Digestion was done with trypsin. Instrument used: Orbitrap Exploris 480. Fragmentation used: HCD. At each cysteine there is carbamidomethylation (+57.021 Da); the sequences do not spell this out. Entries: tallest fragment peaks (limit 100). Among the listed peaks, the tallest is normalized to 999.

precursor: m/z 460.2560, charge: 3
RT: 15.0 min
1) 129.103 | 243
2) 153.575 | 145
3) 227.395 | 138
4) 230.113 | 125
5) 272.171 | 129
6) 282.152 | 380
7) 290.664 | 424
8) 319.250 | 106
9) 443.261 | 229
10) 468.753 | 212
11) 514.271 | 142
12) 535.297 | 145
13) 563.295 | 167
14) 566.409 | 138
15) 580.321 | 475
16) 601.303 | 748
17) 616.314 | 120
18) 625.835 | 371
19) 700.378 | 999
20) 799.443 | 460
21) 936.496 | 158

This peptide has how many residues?
Length: 13 residues.

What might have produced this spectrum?
KGSGIHVVSNQPR (0.99)

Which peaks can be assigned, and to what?
  700.378 y6
  601.303 y5
  580.321 b6
  799.443 y7
  290.664 b6++
  282.152 b6-NH3++
  625.835 y12++
  443.261 b5
  468.753 y8++
  563.295 b6-NH3
  936.496 y8
  514.271 y4
  272.171 y2

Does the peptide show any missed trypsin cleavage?
1, located after K1.

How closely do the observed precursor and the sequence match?
A theoretical m/z of 460.2565 puts the error at -1.1 ppm.